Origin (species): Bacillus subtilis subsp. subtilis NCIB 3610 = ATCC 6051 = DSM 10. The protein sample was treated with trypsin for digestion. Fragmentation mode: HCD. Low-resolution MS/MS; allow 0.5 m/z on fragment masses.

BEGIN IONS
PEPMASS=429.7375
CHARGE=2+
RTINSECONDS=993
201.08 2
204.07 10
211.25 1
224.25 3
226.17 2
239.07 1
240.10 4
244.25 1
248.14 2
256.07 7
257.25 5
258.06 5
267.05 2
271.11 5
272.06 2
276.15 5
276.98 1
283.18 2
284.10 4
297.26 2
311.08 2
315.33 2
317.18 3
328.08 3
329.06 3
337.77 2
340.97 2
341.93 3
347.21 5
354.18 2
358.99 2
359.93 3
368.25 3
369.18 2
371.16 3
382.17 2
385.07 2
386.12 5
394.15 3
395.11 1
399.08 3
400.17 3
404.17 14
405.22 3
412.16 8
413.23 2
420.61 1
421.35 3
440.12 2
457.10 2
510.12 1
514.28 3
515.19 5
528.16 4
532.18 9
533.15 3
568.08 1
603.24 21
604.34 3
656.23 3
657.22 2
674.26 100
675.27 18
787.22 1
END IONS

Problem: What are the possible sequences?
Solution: {"AIAAQGAEK": "secure, 99%"}

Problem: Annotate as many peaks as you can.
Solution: 256.07 = b3, 276.15 = y2, 347.21 = y3, 386.12 = y4-18, 394.15 = y8^2, 404.17 = y4, 405.22 = y4 13C, 514.28 = y5-18, 515.19 = y5-17, 532.18 = y5, 533.15 = y5 13C, 603.24 = y6, 604.34 = y6 13C, 656.23 = y7-18, 674.26 = y7, 675.27 = y7 13C

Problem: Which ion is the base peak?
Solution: m/z 674.26 = y7; the last 7 residues (AAQGAEK), charge 1+.

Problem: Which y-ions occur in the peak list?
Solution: y2, y3, y4, y5, y6, y7 and y8.